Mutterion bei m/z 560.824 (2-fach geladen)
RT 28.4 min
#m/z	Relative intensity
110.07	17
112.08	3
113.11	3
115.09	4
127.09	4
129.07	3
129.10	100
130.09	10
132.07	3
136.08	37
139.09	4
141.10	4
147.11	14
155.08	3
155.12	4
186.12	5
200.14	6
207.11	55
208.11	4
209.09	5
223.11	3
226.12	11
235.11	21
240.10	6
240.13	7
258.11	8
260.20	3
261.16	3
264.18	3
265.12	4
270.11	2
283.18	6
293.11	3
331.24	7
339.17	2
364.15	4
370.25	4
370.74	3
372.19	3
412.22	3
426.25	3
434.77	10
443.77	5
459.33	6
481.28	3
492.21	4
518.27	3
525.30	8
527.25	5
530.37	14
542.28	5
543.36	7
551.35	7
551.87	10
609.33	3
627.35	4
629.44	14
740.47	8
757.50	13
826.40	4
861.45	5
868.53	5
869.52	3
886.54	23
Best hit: AYEQVAKALK
Match confidence: 99%
Formula: C51H85N13O15
Intensity explained: 71%
Bond coverage: 9 of 9
Protein: Chloride intracellular channel protein 1 (CLIC1, O00299)
Residues: 232-241
Species: Homo sapiens
Measured neutral mass: 1119.633 Da
Explained peaks: y1-H2O+ at 129.10, y1-NH3+ at 130.09, imm(Y) at 136.08, y1+ at 147.11, AK internal at 200.14, a2+ at 207.11, b2+ at 235.11, EQ-H2O internal at 240.10, EQ internal at 258.11, y2+ at 260.20, YE-CO internal at 265.12, YE internal at 293.11, y3+ at 331.24, b3+ at 364.15, VAKA internal at 370.25, y7-NH3++ at 370.74, y8-H2O++ at 434.77, y8++ at 443.77, y4+ at 459.33, b4+ at 492.21, y9++ at 525.30, y5+ at 530.37, y6+ at 629.44, y7-NH3+ at 740.47, y7+ at 757.50, b8+ at 861.45, y8-H2O+ at 868.53, y8-NH3+ at 869.52, y8+ at 886.54

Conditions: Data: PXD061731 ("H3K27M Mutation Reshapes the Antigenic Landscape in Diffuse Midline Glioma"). Source species: Homo sapiens. Recorded for this sample: strain: BT245; material: cells; genotype: H3K27M knockout (mutant H3F3A allele disrupted); health: diffuse midline glioma, H3K27-altered; treatment: untreated; medium: tumour stem medium; extract: HLA class I immunoprecipitation (W6/32). No digest: the peptides were measured without adding a protease. Instrument = Orbitrap Exploris 480; fragmentation = HCD.